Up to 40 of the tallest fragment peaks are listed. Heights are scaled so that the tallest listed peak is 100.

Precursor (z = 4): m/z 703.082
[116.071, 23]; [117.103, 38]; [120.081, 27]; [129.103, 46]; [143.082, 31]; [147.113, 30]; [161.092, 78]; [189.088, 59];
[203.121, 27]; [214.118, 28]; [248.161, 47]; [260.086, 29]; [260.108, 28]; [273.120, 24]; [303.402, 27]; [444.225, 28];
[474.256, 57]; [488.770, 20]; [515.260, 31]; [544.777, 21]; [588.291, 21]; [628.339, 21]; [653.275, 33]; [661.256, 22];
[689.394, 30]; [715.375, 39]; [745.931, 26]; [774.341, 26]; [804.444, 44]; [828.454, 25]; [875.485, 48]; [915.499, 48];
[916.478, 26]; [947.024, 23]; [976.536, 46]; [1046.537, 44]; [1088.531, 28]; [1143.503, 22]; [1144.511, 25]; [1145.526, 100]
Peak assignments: 147.113 y1; 248.161 y2; 474.256 y4; 804.444 y7; 875.485 y8; 976.536 y9; 488.770 y9 2+; 189.088 b2; 129.103 y1-H2O; 116.071 y2-NH3 2+; 161.092 a2; 273.120 int TGN
Top hit: TSTGNVWMTHEEMESLTATTKPETK
Est. probability: 90%
Modifications: none
Formula: C118H189N31O44S2
Monoisotopic mass: 2808.2946 Da
Share of listed intensity explained: 37%
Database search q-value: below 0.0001
Stretches of unproven order: T1-S2, T3-L16, T19-K21, P22-E23

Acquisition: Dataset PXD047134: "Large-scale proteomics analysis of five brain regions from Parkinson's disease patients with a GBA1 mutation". Organism: Homo sapiens. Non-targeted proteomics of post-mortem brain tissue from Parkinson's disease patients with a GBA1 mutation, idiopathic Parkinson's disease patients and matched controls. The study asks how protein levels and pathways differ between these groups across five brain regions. Experimental condition: material: brain tissue; clinical group: idiopathic Parkinson's disease. Protease: trypsin. Note that the data were acquired on Q Exactive HF with HCD fragmentation.